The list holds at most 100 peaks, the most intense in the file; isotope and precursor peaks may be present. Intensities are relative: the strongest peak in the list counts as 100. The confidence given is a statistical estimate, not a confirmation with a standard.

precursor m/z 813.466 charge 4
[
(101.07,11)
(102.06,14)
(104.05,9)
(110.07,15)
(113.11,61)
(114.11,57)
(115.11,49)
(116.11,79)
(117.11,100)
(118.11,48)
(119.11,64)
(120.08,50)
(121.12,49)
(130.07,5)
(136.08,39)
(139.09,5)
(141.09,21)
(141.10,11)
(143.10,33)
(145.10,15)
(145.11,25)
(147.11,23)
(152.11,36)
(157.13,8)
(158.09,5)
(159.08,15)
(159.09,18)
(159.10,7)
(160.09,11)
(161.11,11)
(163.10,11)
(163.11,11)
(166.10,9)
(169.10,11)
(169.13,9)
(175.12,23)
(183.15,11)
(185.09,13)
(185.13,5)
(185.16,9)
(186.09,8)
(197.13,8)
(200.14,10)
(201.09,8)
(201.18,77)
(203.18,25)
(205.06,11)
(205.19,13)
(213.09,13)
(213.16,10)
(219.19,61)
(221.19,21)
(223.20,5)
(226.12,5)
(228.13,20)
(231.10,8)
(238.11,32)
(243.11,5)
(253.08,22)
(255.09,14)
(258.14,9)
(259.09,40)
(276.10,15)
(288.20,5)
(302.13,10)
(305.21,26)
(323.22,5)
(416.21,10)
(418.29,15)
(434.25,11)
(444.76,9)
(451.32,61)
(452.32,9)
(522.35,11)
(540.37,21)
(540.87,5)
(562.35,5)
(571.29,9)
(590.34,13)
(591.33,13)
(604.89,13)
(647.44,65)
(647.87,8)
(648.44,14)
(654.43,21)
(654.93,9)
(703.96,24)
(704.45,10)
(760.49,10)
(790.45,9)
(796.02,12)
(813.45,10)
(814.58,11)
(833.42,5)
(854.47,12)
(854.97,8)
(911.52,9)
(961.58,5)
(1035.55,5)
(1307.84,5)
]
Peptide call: SAVQNAASIAGM[+15.9949]VLTTEALVVEK[+304.2054]PVK[+304.2054]
Match confidence: probable, 90%
Mods: oxidation on M12, an iTRAQ 8-plex tag on K23 and an iTRAQ 8-plex tag on K26
Molecular formula: C129[13C]14H248N36[15N]2O44S
Intensity explained: 45%
From protein: Chaperonin GroEL (groEL2, B0JMZ9)
Organism: Microcystis aeruginosa
Order not fixed by the main ion series: S1-A2, Q4-A6, A7-L14, T15-E17, P24-V25
Peaks accounted for: immonium Q 101.07, immonium E 102.06, immonium M 104.05, reporter ion 113.11, reporter ion 114.11, reporter ion 115.11, reporter ion 116.11, reporter ion 117.11, reporter ion 118.11, reporter ion 119.11, reporter ion 121.12, b2 159.08, b3 258.14, internal-AGM[+15.9949] 276.10, internal-TEA 302.13, tag ion 305.21, y1 451.32, y1 M+1 452.32, y4(2+) 540.37, b6 571.29, y5(2+) 604.89, y3 647.44, y3 M+1 648.44, y6(2+) 654.43, y7(2+) 703.96, y8(2+) 760.49, y9(2+) 796.02, y12(2+) 961.58, y6 1307.84

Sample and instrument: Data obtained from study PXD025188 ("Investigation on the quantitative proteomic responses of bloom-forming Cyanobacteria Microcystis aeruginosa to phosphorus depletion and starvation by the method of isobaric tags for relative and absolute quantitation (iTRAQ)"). Taxonomy: Microcystis aeruginosa. The study asks how phosphorus limitation changes the proteome of the bloom-forming cyanobacterium Microcystis aeruginosa FACHB-905 and its microcystin production. Cultures were grown for 7 days at 5.4, 0.054 or 0 mg/L phosphorus, and biological replicates were combined in one 8-plex iTRAQ experiment. The runs are the 15 SCX fractions of that single labelled mixture. Cells ground in liquid nitrogen, TCA/acetone precipitation, SDT lysis, FASP trypsin digestion, 8-plex iTRAQ labelling, pooled, SCX fractionation into 15 fractions, C18 nanoLC-MS/MS (60 min) on Q Exactive, positive mode, top-10 HCD. Sample conditions: strain: FACHB-905; material: cells; medium: BG-11 with varied phosphorus; time: 7 days; mixed conditions: phosphorus 5.4 mg/L (2 replicates), 0.054 mg/L (3 replicates), 0 mg/L (3 replicates); fraction: SCX fraction 9. The protease here was trypsin. MS2 spectra: HCD, acquired on Q Exactive HF.